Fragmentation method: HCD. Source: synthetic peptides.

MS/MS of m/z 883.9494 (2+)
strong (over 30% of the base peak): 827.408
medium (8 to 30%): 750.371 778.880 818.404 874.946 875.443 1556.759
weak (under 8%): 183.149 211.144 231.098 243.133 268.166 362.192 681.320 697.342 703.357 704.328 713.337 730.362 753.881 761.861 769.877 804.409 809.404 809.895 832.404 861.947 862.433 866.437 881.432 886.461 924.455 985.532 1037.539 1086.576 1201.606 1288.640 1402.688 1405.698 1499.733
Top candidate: LPGPNSDTVRPAAETEL (high, 99%)
Mods: none | Molecular formula: C75H123N21O28 | Mass error: -0.2 ppm | Matched intensity: 91% | Backbone bonds with an ion: 13 of 16 | Order taken from the database: P11-E14
Peak identities: 362.192 [y3], 730.362 [y7], 886.461 [y8], 985.532 [y9], 1086.576 [y10], 1201.606 [y11], 1288.640 [y12], 1402.688 [y13], 1499.733 [y14], 750.371 [y14++], 1556.759 [y15], 778.880 [y15++], 827.408 [y16++], 211.144 [b2], 268.166 [b3], 681.320 [b7], 881.432 [b9], 1037.539 [b10], 1405.698 [b14], 703.357 [b14++], 753.881 [b15++], 818.404 [b16++], 243.133 [y2-H2O], 769.877 [y15-H2O++], 809.404 [b16-H2O++], 809.895 [b16-NH3++], 183.149 [a2], 874.946 [precursor-H2O++], 875.443 [precursor-NH3++], 231.098 [internal ET]